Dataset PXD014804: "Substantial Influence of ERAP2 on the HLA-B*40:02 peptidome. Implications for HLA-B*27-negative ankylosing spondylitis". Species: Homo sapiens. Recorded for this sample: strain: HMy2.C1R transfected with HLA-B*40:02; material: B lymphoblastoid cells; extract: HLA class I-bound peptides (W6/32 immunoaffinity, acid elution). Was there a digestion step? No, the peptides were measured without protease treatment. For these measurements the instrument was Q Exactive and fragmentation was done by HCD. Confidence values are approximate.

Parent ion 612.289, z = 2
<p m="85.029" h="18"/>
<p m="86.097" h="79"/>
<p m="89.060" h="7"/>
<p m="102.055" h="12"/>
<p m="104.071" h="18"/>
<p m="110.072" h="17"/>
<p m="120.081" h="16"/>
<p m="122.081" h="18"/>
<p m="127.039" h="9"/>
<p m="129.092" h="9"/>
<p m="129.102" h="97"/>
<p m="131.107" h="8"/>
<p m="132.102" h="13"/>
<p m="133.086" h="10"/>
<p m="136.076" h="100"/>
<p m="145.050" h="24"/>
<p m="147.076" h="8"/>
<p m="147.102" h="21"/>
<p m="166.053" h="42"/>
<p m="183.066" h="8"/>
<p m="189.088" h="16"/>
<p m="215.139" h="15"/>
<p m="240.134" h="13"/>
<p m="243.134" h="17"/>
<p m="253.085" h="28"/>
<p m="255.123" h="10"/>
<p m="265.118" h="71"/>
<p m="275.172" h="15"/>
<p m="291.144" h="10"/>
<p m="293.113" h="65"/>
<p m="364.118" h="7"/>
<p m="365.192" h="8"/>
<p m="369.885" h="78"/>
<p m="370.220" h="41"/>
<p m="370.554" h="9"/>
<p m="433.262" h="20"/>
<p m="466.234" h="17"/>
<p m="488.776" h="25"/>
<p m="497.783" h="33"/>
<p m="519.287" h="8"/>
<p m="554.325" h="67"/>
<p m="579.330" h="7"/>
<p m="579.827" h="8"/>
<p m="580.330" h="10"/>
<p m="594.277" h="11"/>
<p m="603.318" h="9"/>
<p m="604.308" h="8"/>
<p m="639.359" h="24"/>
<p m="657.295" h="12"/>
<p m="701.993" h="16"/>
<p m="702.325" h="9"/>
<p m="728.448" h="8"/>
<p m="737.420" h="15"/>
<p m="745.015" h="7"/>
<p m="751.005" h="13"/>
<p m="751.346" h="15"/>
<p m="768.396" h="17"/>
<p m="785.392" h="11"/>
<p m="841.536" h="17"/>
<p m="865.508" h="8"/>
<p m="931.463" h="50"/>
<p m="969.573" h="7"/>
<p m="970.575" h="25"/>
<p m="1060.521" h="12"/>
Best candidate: YEYEGGHIKGA - near certain, 99%
Calculated mass: 1222.5619 Da
Intensity explained: 34%
Cleavages seen: 5 of 10
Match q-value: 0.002
Precursor neutral mass: 1222.563 Da
Stretches of unproven order: Y1-E2, G5-I8, G10-A11
Fragment ions:
86.097,imm. L/I
102.055,imm. E
110.072,imm. H
136.076,imm. Y
147.076,y(2)
265.118,a(2)
275.172,y(3)
293.113,b(2)
365.192,int GGHI
466.234,y(9)(2+)
639.359,y(7)
768.396,y(8)
931.463,y(9)